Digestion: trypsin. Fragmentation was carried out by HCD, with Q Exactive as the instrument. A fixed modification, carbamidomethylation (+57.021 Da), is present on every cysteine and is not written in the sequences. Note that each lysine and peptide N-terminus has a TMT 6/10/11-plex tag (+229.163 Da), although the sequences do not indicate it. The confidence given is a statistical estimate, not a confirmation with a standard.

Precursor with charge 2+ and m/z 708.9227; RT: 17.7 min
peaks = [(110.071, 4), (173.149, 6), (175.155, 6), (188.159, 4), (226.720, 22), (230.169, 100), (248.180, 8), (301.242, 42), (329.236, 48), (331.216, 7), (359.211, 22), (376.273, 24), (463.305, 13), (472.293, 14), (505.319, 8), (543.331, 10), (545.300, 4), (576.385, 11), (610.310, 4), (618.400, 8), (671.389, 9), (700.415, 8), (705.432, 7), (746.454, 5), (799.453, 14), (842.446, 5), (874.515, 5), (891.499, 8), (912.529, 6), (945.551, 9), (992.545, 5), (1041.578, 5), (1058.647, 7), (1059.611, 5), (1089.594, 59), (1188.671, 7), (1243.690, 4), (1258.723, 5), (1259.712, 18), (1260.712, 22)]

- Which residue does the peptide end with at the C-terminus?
  It is lysine (K).

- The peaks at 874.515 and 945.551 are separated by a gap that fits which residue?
  The step is 71.036; alanine (A) has residue mass 71.037 and matches it.

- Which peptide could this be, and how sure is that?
  ELAQQIEK
Confidence: 99%

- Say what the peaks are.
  {"230.169": "intact tag", "376.273": "y1", "359.211": "b1", "472.293": "b2", "799.453": "b5", "543.331": "b3", "671.389": "b4", "945.551": "y6", "700.415": "p-17(2+)", "505.319": "y2", "618.400": "y3", "331.216": "a1", "1058.647": "y7", "912.529": "b6", "746.454": "y4", "1041.578": "b7", "874.515": "y5"}

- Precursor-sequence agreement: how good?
  Using the theoretical m/z of 708.9268, one obtains an error of -5.7 ppm.

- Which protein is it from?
  Eukaryotic initiation factor 4A-1 (EIF4A1, P41376), residues 118 to 125; number of other genes with the same peptide: 7.

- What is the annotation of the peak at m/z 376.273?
  The peak at m/z 376.273 comes from y1, that is, the last residue (K), charge 1+.